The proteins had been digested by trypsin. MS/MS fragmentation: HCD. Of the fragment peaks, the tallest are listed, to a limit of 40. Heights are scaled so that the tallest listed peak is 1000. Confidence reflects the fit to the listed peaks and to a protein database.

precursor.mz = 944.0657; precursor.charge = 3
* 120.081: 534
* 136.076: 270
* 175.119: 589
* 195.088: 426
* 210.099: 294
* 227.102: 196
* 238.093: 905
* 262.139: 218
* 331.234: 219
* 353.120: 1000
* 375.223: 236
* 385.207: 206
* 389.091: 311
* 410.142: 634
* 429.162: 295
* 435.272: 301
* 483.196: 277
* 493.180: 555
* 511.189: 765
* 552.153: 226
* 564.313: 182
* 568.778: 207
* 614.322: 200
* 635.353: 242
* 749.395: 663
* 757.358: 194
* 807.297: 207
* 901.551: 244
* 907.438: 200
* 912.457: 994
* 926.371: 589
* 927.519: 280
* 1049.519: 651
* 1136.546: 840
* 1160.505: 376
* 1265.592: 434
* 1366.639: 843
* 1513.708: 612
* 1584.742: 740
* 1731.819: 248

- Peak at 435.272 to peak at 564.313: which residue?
  The two peaks differ by 129.041; this matches glutamate (E), residue mass 129.043.

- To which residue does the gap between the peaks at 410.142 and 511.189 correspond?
  Observed 101.047, residue mass 101.048, matched to threonine (T).

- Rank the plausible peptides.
  [Carbamyl]-GHDGTPESDC[Carbamidomethyl]FAFTESHYNAELFR (confidence 0.99)

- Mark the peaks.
  353.120	b3
912.457	y7
238.093	b2
1366.639	y11
1136.546	y9
511.189	b5
1584.742	y13
749.395	y6
1049.519	y8
410.142	b4
1513.708	y12
175.119	y1
493.180	b5-H2O
120.081	imm(F)
1265.592	y10
1160.505	y19²⁺
435.272	y3
429.162	internal-PESD
210.099	a2
483.196	a5
136.076	imm(Y)
1731.819	y14
635.353	y5
568.778	y9²⁺
227.102	internal-PE
757.358	y12²⁺
564.313	y4